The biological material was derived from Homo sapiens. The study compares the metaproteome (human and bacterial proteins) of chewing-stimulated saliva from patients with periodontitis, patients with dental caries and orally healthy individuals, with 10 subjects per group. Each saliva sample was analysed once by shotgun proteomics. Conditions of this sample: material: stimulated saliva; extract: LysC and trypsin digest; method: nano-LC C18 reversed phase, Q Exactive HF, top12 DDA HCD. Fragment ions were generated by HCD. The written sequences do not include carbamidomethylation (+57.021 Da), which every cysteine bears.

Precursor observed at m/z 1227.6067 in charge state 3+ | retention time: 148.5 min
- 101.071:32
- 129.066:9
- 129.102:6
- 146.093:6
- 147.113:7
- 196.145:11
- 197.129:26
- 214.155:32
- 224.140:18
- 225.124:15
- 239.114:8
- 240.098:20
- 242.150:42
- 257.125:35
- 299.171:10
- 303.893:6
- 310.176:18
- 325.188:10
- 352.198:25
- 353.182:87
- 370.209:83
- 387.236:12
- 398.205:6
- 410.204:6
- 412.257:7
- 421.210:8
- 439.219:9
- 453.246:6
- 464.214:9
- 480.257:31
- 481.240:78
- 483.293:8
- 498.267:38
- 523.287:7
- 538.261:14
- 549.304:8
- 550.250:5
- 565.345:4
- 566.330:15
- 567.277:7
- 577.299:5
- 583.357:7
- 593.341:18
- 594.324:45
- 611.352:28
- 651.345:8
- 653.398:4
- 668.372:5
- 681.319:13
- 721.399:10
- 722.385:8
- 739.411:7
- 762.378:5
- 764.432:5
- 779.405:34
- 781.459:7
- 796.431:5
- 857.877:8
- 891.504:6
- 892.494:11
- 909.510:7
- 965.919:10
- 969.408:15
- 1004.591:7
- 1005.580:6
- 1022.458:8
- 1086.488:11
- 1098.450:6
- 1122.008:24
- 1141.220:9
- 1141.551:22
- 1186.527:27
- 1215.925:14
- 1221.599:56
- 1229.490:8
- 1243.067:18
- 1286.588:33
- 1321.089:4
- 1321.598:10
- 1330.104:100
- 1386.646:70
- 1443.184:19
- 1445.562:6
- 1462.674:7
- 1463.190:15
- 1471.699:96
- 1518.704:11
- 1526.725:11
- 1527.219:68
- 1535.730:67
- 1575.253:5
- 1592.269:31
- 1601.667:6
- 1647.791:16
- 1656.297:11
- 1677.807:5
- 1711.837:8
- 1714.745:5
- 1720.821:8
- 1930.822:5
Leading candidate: QLQQIQGLISSIEAQLSELRSEMECQNQEYK (99%)
Molecular formula: C154H254N44O56S2
Monoisotopic mass: 3679.7822 Da
Mass error: +4.4 ppm
Explained intensity: 84%
Bonds covered: 26 of 30
Residues whose order the peaks leave open: Q1-L2, S17-E18, S21-E22, C25-Q26
Identified fragments:
101.07	a1
129.10	y1-H2O
147.11	y1
214.16	a2
224.14	b2-H2O
225.12	b2-NH3
242.15	b2
257.13	int. QQ
299.17	int. IQG
310.18	y2
352.20	b3-H2O
353.18	b3-NH3
370.21	b3
412.26	int. IQGL
421.21	y3-H2O
439.22	y3
480.26	b4-H2O
481.24	b4-NH3
483.29	int. LQQI
498.27	b4
550.25	y4-NH3
567.28	y4
583.36	a5
593.34	b5-H2O
594.32	b5-NH3
611.35	b5
681.32	y5
721.40	b6-H2O
722.39	b6-NH3
739.41	b6
779.41	b7-NH3
796.43	b7
857.88	y13++
891.50	b8-H2O
892.49	b8-NH3
909.51	b8
965.92	y15++
969.41	y7
1004.59	b9-H2O
1005.58	b9-NH3
1022.46	y16++
1086.49	y17++
1098.45	y8
1122.01	y18++
1186.53	y19++
1221.60	precursor-H2O+++
1229.49	y9
1243.07	y20++
1286.59	y21++
1321.09	y22-H2O++
1321.60	y22-NH3++
1330.10	y22++
1386.65	y23++
1443.18	y24++
1445.56	y11
1463.19	y25-NH3++
1471.70	y25++
1526.73	y26-H2O++
1527.22	y26-NH3++
1535.73	y26++
1592.27	y27++
1601.67	y12
1647.79	y28-NH3++
1656.30	y28++
1677.81	b29-NH3++
1714.75	y13
1930.82	y15